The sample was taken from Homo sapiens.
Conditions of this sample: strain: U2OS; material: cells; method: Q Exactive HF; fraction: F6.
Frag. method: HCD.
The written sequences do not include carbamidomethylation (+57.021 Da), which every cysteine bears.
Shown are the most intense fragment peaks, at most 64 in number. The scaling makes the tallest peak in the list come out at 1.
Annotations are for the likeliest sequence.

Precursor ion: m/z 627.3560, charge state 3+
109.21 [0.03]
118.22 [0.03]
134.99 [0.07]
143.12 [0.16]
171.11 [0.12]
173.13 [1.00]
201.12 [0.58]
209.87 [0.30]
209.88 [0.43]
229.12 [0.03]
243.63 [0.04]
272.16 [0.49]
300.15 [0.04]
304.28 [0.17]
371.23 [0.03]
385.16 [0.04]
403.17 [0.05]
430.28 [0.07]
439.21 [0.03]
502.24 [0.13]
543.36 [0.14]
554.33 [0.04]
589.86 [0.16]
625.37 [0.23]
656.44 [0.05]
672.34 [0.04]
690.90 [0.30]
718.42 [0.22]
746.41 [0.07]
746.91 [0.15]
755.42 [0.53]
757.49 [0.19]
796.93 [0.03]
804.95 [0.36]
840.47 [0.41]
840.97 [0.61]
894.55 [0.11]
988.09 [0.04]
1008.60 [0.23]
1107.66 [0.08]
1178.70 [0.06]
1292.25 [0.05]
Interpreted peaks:
y4	430.28
y5	543.36
y6	656.44
y7	757.49
y8	894.55
y9	1008.60
y10	1107.66
y10++	554.33
y11	1178.70
y11++	589.86
y12++	625.37
y13++	690.90
y14++	755.42
y15++	804.95
y16++	840.47
b2	201.12
b3	272.16
b4	371.23
y14-H2O++	746.41
y14-NH3++	746.91
a2	173.13
int(AV-CO)	143.12
int(AV)	171.11
int(VE)	229.12
int(AVE)	300.15
int(EMAA)	403.17
y16++ isotope	840.97
Interpretation: SLAVEMAAVNHTILALAR, secure, 99%
PTMs: none
Calculated monoisotopic mass: 1879.0350 Da
Bond coverage: 13 of 17
Taxon: Homo sapiens